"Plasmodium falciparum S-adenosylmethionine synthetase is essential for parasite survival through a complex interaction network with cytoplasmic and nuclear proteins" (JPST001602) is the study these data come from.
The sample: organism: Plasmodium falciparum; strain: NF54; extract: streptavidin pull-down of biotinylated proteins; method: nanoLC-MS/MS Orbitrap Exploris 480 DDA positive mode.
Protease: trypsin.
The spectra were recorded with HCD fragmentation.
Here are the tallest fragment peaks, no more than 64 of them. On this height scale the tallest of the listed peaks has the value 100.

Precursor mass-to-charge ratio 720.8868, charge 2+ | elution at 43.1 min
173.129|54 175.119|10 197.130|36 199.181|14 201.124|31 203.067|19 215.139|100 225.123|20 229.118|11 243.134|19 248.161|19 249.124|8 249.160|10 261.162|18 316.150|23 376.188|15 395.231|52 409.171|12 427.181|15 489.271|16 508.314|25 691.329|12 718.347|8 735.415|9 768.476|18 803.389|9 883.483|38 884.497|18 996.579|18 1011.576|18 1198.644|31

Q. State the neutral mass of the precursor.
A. 1439.759 Da, calculated as (m/z − 1.00728) × 2.

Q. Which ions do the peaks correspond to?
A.
mz,ion
173.13,internal-LS-CO
201.12,internal-LS
203.07,internal-SD
215.14,a2
225.12,b2-H2O
229.12,internal-DI
243.13,b2
248.16,y2
249.12,internal-FT
261.16,internal-FL
316.15,internal-LSD
376.19,internal-IDF
395.23,y3
427.18,b4-H2O
489.27,internal-IDFL
508.31,y4
768.48,y6
883.48,y7
996.58,y8
1198.64,y10

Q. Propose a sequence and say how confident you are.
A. ELSDIDFLIFTK (confidence 0.99)

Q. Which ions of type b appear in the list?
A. b2.

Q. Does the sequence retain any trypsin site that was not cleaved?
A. The peptide contains none.

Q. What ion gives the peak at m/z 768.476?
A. m/z: 768.476 | Ion: y6 | Description: the last 6 residues (FLIFTK), charge 1+